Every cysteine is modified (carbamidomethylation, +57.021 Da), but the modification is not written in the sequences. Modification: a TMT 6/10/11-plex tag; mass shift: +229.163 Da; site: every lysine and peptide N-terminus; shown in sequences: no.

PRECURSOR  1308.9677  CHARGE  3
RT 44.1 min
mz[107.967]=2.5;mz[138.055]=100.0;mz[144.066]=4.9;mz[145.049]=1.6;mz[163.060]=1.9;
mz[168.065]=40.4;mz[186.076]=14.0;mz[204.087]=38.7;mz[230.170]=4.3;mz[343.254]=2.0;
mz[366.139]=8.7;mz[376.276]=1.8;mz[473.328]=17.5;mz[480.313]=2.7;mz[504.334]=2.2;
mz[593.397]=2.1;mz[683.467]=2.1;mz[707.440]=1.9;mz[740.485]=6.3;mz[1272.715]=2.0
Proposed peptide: no confident match

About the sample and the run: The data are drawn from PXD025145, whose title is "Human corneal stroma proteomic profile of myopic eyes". The sample is from Homo sapiens. Sample conditions: run type: fraction series; material: corneal stroma tissue (surgical lenticule); clinical group: myopia; tmt channels: low myopia (3 pools) and high myopia (3 pools); fraction: fraction 11. The sample was digested using trypsin. Which instrument and fragmentation? Q Exactive and HCD.